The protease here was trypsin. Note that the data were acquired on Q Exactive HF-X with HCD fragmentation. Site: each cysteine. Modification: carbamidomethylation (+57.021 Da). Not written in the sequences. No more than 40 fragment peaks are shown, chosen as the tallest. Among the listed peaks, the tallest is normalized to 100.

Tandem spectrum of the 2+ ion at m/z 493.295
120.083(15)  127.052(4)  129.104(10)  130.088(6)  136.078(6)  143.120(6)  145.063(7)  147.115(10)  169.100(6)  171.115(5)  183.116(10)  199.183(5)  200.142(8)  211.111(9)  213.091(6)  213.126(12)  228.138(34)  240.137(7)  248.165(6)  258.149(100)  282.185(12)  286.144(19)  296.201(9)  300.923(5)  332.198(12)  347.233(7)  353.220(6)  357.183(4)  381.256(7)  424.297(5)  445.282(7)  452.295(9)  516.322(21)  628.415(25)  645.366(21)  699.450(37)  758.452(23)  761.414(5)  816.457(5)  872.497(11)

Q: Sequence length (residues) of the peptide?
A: 9 residues long.

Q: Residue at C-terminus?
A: Lysine (K).

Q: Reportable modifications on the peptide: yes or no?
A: No, none.

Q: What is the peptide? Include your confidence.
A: LNIEALGQK
Estimated probability: 0.99

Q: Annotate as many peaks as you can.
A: 147.115 (y1), 332.198 (y3), 445.282 (y4), 516.322 (y5), 645.366 (y6), 758.452 (y7), 872.497 (y8), 228.138 (b2), 129.104 (y1-H2O), 130.088 (y1-NH3), 258.149 (y2-NH3), 211.111 (b2-NH3), 200.142 (a2), 143.120 (int(LG-CO)), 171.115 (int(LG)), 357.183 (int(NIE))

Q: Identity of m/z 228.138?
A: m/z 228.138 = b2; the first 2 residues (LN), charge 1+.